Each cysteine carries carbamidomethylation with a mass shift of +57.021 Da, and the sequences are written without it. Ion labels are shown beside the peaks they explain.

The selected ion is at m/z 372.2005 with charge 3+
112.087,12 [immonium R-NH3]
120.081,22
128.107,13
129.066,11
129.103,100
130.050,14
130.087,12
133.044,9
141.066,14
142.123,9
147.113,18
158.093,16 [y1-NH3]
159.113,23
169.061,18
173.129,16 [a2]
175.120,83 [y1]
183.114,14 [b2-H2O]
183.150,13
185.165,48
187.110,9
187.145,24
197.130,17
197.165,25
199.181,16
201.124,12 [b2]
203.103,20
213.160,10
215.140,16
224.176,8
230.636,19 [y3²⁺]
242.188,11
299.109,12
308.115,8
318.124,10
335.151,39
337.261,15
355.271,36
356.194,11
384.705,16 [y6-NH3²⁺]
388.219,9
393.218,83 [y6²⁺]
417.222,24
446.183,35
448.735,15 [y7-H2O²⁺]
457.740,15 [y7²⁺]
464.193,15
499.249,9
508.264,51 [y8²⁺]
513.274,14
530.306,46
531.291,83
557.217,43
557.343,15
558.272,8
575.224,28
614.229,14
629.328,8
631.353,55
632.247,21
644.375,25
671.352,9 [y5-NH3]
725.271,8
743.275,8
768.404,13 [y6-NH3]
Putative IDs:
* VTEPLDRER | 99%
Formula: C46H79N15O17; Monoisotopic mass: 1113.5778 Da; Precursor mass error: +1.6 ppm; Organism: Homo sapiens; Precursor neutral mass: 1113.580 Da

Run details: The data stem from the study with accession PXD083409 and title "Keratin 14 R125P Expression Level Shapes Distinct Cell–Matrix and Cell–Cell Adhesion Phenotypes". The sample derives from Homo sapiens. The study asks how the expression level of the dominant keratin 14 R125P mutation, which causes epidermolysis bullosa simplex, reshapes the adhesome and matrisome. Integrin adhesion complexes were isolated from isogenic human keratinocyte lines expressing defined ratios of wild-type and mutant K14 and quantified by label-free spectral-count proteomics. Experimental condition: material: integrin adhesion complexes from keratinocytes; time: 72 h culture; extract: DTBP-crosslinked integrin adhesion complex isolation, in-gel trypsin digestion. Protease for the digest: trypsin. The data come from Q Exactive HF.